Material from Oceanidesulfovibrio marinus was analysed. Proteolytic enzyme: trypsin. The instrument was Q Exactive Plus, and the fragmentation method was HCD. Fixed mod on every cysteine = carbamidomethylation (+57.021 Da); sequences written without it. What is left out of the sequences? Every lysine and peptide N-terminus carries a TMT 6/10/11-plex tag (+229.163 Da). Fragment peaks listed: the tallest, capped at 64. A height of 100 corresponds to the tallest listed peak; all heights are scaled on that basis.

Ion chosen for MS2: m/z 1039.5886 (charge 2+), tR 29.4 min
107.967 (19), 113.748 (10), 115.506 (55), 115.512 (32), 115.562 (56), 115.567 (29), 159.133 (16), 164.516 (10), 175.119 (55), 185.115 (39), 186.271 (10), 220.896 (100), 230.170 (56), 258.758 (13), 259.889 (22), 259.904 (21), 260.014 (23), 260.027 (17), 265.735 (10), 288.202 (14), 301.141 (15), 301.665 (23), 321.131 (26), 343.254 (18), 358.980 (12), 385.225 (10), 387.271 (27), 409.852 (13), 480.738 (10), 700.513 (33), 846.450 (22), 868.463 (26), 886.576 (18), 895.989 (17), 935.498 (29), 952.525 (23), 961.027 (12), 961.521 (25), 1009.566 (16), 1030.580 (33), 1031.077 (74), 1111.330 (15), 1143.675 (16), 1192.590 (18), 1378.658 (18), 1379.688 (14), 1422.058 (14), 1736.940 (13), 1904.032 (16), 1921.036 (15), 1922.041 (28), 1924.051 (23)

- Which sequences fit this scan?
  LKGEAGEQYQEVLR (prob. 0.99)

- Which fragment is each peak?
  y1 175.119 | whole tag 230.170 | y2 288.202 | b1 343.254 | y3 387.271 | b2 700.513 | b11^2 846.450 | y13^2 868.463 | b4 886.576 | b12^2 895.989 | y7 935.498 | b13^2 952.525 | precursor-18^2 1030.580 | precursor-17^2 1031.077 | b7 1143.675 | y10 1192.590 | y12 1378.658 | b13 1904.032

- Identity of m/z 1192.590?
  m/z 1192.590 is identified as y10, representing the last 10 residues (AGEQYQEVLR), charge 1+.

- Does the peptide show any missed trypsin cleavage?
  Missed sites: 1, after K2.

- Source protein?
  Protein translocase subunit SecA (secA, A0A6P1ZP92), residues 696 to 709.